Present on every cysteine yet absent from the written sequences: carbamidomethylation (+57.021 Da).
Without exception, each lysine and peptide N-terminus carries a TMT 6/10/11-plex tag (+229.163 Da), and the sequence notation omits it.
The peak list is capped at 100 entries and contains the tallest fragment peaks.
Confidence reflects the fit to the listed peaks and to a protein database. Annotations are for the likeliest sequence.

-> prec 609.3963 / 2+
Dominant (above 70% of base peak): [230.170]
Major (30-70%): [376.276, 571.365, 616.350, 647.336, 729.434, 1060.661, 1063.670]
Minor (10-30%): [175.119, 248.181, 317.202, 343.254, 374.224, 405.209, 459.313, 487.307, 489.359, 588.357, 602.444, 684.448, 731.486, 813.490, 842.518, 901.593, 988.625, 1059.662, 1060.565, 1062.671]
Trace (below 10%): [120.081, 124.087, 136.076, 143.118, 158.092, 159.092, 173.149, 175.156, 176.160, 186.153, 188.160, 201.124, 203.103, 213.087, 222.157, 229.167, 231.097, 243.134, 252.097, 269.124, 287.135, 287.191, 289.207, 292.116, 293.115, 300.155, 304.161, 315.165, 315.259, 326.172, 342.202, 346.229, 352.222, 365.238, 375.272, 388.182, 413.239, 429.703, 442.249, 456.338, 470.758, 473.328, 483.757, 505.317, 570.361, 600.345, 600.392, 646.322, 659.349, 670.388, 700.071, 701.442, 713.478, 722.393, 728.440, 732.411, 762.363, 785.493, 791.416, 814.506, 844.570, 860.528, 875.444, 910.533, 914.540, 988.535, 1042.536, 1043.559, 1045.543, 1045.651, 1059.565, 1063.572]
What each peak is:
- 230.170: tag ion
- 289.207: a1
- 300.155: internal-GLE
- 317.202: b1
- 346.229: a2
- 374.224: b2
- 376.276: y1
- 413.239: internal-GLEL
- 459.313: a3
- 487.307: b3
- 489.359: y2
- 588.357: a4
- 600.392: prec-H2O++
- 602.444: y3
- 616.350: b4
- 701.442: a5
- 713.478: y4-H2O
- 729.434: b5
- 731.486: y4
- 842.518: b6
- 844.570: y5
- 901.593: y6
Possible peptides:
  SGLELLK (almost certain)
Mods: only the fixed ones; Monoisotopic mass: 1216.7797 Da; Intensity explained: 46%; Organism: Homo sapiens; Order not fixed by the main ion series: none

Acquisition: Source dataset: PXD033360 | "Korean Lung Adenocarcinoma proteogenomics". Taxonomy: Homo sapiens. Sample conditions: material: lung tissue; clinical group: never-smoker lung adenocarcinoma without EGFR or ALK alteration; extract: tryptic peptides, high-pH reversed-phase fraction, global proteome; fraction: 13. enzyme=trypsin. The spectra come from Q Exactive, and fragmentation was by HCD.